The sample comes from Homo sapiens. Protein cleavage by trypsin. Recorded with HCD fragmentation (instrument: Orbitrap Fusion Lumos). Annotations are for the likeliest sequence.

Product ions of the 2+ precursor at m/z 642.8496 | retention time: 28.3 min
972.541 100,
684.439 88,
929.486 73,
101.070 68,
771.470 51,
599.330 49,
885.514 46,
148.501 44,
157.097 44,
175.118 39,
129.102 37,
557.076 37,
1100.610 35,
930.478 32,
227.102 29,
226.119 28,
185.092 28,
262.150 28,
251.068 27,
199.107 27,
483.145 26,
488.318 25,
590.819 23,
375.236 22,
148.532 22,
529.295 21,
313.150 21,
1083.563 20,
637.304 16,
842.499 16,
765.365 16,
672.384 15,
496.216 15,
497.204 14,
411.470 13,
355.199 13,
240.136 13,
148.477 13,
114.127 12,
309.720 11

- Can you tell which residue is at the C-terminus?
  Arginine, written R.

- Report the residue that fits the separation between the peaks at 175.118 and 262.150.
  Spacing 87.032 -> serine (S), residue mass 87.032.

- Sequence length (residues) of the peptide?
  12 residues long.

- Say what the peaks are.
  m/z 175.118: y1 +R
m/z 262.150: y2 +S
m/z 375.236: y3 +L
m/z 488.318: y4 +L
m/z 684.439: y6 +PV
m/z 771.470: y7 +S
m/z 885.514: y8 +N
m/z 972.541: y9 +S
m/z 1100.610: y10 +Q
m/z 599.330: y11(2+) +P
m/z 185.092: b2 +SP
m/z 313.150: b3 +Q
m/z 590.819: y11-NH3(2+)
m/z 496.216: b5-H2O
m/z 157.097: a2
m/z 226.119: internal PQ
m/z 101.070: Q immonium

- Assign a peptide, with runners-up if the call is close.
  SPQSNSPVLLSR
How sure: 99%

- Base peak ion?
  mz=972.541; ion=y9; description=the last 9 residues (SNSPVLLSR), charge 1+